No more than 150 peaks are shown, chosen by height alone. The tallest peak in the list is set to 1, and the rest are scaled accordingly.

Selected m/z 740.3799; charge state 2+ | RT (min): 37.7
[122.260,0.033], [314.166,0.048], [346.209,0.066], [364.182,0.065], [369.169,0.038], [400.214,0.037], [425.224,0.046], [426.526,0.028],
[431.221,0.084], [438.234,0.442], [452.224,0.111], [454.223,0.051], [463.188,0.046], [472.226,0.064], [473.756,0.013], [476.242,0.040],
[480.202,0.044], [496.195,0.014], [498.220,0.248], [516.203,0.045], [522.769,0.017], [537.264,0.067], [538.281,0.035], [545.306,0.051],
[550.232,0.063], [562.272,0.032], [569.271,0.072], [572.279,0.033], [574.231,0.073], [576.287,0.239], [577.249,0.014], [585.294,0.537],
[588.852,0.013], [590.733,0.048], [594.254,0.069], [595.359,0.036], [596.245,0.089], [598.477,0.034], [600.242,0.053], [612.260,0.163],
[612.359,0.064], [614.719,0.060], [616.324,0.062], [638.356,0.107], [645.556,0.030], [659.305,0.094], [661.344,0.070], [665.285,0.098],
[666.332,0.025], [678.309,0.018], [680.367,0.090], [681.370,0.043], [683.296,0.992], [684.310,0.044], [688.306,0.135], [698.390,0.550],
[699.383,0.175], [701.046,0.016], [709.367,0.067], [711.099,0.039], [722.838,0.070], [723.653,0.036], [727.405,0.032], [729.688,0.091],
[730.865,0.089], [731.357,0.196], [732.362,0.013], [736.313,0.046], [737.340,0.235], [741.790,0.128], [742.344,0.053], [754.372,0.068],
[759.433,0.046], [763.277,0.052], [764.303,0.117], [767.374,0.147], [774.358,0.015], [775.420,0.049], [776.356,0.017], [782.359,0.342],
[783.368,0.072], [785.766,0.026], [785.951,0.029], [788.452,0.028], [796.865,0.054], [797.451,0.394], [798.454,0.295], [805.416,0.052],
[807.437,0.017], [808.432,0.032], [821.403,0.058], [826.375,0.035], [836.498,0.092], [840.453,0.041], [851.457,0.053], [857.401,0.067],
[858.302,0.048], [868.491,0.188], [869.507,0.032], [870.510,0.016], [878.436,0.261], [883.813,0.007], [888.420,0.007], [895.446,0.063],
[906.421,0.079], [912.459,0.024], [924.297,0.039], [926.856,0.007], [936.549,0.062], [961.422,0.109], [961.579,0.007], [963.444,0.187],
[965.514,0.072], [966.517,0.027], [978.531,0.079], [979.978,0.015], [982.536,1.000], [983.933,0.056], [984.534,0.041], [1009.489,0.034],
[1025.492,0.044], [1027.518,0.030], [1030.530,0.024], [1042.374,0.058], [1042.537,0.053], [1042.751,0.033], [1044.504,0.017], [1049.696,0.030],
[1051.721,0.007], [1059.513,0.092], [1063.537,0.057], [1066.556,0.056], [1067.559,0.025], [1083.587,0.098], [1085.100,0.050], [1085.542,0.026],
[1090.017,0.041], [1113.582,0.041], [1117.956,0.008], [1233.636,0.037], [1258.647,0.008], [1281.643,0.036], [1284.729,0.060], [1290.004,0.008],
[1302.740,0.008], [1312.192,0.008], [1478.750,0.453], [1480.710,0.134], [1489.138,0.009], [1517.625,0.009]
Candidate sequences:
- (-17.03)-QGDLTNAVLFYQK (prob. 90%)
Formula: C68H102N16O21
Intensity explained: 49%
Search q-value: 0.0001
From protein: STI1 domain-containing protein (PDIGIT_LOCUS7499, A0A9W4UFL4)
Location: 344-356
Measured neutral mass: 1478.745 Da
Residues the ladder does not order: Q1-L4, Y11-K13
Ions assigned:
438.234,y3
585.294,y4
698.390,y5
797.451,y6
868.491,y7
982.536,y8
1083.587,y9
498.220,b5
612.260,b6
683.296,b7
782.359,b8
895.446,b9
1042.537,b10
851.457,y7-NH3
965.514,y8-NH3
1066.556,y9-NH3
480.202,b5-H2O
594.254,b6-H2O
665.285,b7-H2O
878.436,b9-NH3
1025.492,b10-NH3
754.372,a8
731.357,p-H2O^2
783.368,b8 iso1
798.454,y6 iso1
966.517,y8-NH3 iso1
1067.559,y9-NH3 iso1

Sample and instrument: Taxonomy: Periconia digitata. Mycelium ground in liquid nitrogen, sequential Tris/NaCl/urea/guanidine extraction, reduction, alkylation, trypsin digestion, C18 cleanup; nanoUHPLC timsTOF Pro PASEF DDA, Aurora C18 column, 57 min gradient. Sample details: strain: Y3 (CNCM I-4278); material: mycelium. Digestion enzyme: trypsin. The measurements were made on timsTOF Pro.